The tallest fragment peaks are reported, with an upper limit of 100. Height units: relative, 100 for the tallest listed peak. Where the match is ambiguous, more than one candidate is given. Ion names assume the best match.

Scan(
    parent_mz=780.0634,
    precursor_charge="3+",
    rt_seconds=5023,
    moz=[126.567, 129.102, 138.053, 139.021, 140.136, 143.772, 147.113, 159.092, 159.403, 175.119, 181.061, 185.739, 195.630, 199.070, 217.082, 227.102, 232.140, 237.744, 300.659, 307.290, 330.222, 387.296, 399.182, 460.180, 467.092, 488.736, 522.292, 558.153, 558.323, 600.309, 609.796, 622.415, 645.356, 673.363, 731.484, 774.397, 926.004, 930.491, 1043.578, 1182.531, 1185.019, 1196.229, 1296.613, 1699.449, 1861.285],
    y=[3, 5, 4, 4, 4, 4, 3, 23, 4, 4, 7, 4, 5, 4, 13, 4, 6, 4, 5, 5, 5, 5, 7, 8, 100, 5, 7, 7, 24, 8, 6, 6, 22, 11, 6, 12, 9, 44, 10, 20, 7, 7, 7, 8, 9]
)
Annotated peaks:
930.49  y9
558.32  y5
159.09  imm W
645.36  y6
1182.53  b10
217.08  a2
774.40  y7
1043.58  y10
926.00  y17^2
522.29  y10^2
129.10  y1-18
147.11  y1
Peptide matches:
  DEGWLAEHMLILGVESPEGKK [90%]
PTMs: none | Molecular formula: C104H164N26O33S | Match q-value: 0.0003 | Source protein: Phosphoenolpyruvate carboxykinase [GTP] (pckG, A0A2K8UD43) | Measured neutral mass: 2337.168 Da

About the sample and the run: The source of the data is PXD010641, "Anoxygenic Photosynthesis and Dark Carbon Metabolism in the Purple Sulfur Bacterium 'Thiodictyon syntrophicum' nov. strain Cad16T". The sample was sourced from Candidatus Thiodictyon syntrophicum str. Cad16. Sample details: strain: Cad16T; genome: GCA_002813775.1; material: cells from in situ dialysis bag culture; medium: autotrophic Pfennig's medium II; setting: Lake Cadagno chemocline, in situ. The digestion used trypsin. Acquisition details: instrument Q Exactive, fragmentation HCD.